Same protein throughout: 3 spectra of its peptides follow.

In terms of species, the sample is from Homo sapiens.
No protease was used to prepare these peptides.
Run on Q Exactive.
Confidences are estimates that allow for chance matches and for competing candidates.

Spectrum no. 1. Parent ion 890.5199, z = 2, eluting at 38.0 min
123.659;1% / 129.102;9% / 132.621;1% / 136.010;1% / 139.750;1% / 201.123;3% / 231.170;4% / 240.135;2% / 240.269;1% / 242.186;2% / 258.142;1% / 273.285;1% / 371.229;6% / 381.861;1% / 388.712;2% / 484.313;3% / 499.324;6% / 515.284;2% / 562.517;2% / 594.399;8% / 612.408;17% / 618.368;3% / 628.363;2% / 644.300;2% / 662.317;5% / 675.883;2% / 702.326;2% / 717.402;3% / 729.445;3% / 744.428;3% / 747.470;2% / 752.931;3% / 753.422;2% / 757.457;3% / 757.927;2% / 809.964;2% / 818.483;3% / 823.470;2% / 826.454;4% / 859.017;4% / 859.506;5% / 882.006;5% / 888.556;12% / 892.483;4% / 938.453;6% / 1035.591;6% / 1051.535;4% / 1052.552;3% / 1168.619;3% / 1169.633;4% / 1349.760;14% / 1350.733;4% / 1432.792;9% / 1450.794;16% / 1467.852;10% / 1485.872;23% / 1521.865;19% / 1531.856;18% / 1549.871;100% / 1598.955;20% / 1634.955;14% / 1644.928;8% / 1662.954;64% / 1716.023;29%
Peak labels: 1549.871 = b13 | 1662.954 = b14 | 1485.872 = b13-CH4SO | 1598.955 = b14-CH4SO | 1521.865 = a13 | 1531.856 = b13-H2O | 612.408 = b5 | 1450.794 = b12 | 1349.760 = b11 | 1634.955 = a14 | 888.556 = b7 | 1432.792 = b12-H2O | 1644.928 = b14-H2O | 594.399 = b5-H2O | 371.229 = b3 | 1035.591 = b8 | 499.324 = b4 | 882.006 = precursor-NH3 2+ | 892.483 = y8 | 231.170 = y2 | 1168.619 = y10 | 757.457 = b6-H2O | 484.313 = internal IEKI | 201.123 = internal TV | 242.186 = b2 | 823.470 = b14-NH3 2+
Top candidate: KIEKIYIM[+15.9949]KADTVIV [0.99]

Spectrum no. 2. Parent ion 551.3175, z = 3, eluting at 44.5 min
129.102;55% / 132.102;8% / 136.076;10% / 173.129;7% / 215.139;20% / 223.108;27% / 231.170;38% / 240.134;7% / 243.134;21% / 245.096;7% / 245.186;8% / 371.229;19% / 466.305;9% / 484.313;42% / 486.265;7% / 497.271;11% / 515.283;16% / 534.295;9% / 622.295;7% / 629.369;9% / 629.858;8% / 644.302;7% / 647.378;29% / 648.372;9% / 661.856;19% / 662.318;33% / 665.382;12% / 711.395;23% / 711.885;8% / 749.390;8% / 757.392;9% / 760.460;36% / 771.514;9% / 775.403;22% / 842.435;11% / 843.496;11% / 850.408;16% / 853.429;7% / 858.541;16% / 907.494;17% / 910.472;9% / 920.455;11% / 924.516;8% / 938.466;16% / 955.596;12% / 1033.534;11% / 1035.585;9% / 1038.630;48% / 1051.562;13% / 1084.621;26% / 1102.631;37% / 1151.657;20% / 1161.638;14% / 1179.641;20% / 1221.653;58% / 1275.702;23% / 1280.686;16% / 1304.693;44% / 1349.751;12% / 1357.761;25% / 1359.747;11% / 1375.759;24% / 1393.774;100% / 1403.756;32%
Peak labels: 1221.653 = b10 | 1304.693 = b11-H2O | 484.313 = b4 | 231.170 = y2 | 760.460 = b6 | 1403.756 = b12-H2O | 647.378 = b5 | 711.395 = b12 2+ | 243.134 = b2 | 215.139 = a2 | 371.229 = b3 | 661.856 = b11 2+ | 907.494 = b7 | 843.496 = b7-CH4SO | 136.076 = Y immonium | 466.305 = b4-H2O | 629.369 = b5-H2O | 534.295 = internal EKIY | 1035.585 = b8
Top candidate: IEKIYIM[+15.9949]KADTVIV [0.99]

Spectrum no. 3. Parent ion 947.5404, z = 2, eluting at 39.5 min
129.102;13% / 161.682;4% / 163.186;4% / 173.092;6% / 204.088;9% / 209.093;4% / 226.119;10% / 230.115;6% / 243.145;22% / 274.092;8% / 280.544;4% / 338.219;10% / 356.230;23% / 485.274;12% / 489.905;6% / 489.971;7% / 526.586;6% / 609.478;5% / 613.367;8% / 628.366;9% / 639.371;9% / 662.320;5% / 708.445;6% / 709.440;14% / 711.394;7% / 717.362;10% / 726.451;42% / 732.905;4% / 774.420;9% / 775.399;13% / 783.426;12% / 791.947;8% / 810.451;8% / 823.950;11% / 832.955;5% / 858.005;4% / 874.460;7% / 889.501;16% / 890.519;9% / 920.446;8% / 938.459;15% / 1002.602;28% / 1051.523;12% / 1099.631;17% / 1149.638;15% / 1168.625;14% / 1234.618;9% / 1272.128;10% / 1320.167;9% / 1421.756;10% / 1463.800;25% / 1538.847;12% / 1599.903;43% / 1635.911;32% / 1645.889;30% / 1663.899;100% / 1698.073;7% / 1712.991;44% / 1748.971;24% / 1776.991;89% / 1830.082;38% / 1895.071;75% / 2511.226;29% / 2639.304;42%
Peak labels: 1663.899 = b14 | 1776.991 = b15 | 1712.991 = b15-CH4SO | 1599.903 = b14-CH4SO | 726.451 = b6 | 1635.911 = a14 | 1645.889 = b14-H2O | 1002.602 = b8 | 1463.800 = b12 | 356.230 = b3 | 243.145 = b2 | 1149.638 = b9 | 1168.625 = y10 | 485.274 = b4 | 1538.847 = y13 | 823.950 = b14-NH3 2+ | 226.119 = b2-NH3 | 338.219 = b3-H2O | 890.519 = y15 2+ | 774.420 = b13-NH3 2+ | 639.371 = b10 2+ | 613.367 = b5 | 874.460 = y8-H2O | 708.445 = b6-H2O
Top candidate: NKIEKIYIM[+15.9949]KADTVIV [0.99]

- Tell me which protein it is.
  Tumor necrosis factor receptor superfamily member 8 (TNFRSF8, P28908).

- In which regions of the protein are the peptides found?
  NKIEKIYIMKADTVIV (512-527), KIEKIYIMKADTVIV (513-527), IEKIYIMKADTVIV (514-527).

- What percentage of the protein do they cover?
  3% of the sequence (16 out of 595 residues).